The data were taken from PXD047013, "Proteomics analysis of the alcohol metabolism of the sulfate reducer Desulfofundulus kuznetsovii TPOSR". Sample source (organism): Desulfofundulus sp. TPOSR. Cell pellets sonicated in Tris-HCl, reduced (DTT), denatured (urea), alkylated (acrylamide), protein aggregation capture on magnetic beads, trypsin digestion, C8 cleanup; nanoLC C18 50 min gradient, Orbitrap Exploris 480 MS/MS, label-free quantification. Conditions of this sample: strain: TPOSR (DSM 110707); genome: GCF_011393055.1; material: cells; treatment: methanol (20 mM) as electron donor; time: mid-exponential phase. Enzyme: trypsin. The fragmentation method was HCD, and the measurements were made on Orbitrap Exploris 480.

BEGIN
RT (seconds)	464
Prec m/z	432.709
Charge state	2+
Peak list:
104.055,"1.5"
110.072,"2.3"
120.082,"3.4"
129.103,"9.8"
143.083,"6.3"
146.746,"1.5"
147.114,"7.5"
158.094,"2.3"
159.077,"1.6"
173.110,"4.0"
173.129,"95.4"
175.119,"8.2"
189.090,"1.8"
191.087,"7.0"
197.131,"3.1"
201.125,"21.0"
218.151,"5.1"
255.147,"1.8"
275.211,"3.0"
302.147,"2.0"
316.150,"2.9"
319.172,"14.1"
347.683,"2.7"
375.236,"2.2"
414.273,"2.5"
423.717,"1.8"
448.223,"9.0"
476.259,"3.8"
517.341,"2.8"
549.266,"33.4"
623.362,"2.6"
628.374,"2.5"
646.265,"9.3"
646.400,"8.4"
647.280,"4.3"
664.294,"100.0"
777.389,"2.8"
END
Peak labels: y1 (175.119); y3 (319.172); y4 (448.223); y5 (549.266); y6 (664.294); y7 (777.389); b2 (201.125); b3 (316.150); y1-NH3 (158.094); y3-NH3 (302.147); a2 (173.129)
Best match: SLDTEGSR
Assignment confidence: 99%
Mods: none | Molecular formula: C33H57N11O16 | Source protein: Serine/threonine protein kinase (SAMN02745219_01084, A0A1M6E0S9) | Position in protein: 622-629 | Neutral mass: 863.403 Da | Specificity: one end was not made by the enzyme | Order taken from the database: G6-S7